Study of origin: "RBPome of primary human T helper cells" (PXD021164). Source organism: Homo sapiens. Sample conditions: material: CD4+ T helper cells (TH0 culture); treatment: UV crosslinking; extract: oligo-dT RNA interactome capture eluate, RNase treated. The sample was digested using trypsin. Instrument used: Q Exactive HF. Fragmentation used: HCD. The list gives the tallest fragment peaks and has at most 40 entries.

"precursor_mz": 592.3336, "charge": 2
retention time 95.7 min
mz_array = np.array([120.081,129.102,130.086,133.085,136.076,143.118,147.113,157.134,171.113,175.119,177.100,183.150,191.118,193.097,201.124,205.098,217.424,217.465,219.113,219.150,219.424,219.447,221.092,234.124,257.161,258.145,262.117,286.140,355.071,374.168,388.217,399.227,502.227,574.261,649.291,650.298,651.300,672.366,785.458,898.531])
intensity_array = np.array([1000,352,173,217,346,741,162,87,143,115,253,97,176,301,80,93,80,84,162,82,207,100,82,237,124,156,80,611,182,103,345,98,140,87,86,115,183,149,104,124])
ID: (cam)-LDLLGNLPGSK
Confidence in the match: 0.75
Also possible: LD(cam)LLGNLPGSK - 0.10
Protein: Proliferation marker protein Ki-67 (MKI67, P46013) | Protein's organism: Homo sapiens | Neutral mass: 1182.653 Da
Marked peaks, taking the likeliest candidate: 147.113 = y1, 388.217 = y4, 672.366 = y7, 785.458 = y8, 898.531 = y9, 171.113 = b1, 286.140 = b2, 399.227 = b3, 129.102 = y1-18, 130.086 = y1-17, 143.118 = a1, 258.145 = a2